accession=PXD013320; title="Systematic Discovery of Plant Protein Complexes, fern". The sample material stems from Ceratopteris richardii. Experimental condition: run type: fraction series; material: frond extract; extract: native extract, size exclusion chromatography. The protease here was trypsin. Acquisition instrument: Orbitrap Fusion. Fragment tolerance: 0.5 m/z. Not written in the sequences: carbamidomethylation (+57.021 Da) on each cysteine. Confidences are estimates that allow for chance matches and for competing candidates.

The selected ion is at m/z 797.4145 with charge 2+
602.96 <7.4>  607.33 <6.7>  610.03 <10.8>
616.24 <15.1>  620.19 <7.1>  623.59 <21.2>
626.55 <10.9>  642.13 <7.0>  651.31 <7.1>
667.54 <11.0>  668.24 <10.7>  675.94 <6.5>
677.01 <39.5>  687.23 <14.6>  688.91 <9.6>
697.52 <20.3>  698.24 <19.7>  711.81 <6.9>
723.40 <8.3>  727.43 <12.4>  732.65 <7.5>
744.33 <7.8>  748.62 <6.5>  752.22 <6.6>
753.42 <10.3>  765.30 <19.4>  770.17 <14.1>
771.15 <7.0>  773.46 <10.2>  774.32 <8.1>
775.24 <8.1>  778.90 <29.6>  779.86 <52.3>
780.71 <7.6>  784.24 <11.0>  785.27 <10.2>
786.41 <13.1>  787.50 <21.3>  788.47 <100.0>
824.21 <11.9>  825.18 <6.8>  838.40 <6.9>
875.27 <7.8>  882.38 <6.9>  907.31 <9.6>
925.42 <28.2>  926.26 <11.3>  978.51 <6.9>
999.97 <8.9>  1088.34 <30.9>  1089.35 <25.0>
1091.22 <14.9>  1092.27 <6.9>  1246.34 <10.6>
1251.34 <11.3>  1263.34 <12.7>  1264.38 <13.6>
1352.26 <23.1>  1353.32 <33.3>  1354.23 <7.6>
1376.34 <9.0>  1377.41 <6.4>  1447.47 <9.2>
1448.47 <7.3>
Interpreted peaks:
616.24	y6
687.23	y7 +A
824.21	y8 +H
925.42	y9 +T
1088.34	y10 +Y
1251.34	y11 +Y
1352.26	y12 +T
677.01	y12++
770.17	b6
907.31	b7 +H
1091.22	b9 +AI
1263.34	b11 +GD
1376.34	b12 +I
1447.47	b13 +A
752.22	b6-H2O
1246.34	b11-NH3
788.47	p-H2O++
771.15	b6 iso1
825.18	y8 iso1
926.26	y9 iso1
1089.35	y10 iso1
1092.27	b9 iso1
1377.41	b12 iso1
1448.47	b13 iso1
Likeliest peptide: LQTYYTHAIGDIAK (confident)
Elemental formula: C73H112N18O22; Calculated mass: 1592.8199 Da; Mass error: -3.4 ppm; Share of listed intensity explained: 46%; Backbone bonds with an ion: 11 of 13; Protein match: Stress-response A/B barrel domain-containing protein (KP509_17G078000, A0A8T2SXL4); Protein positions: 79-92; Protein's organism: Ceratopteris richardii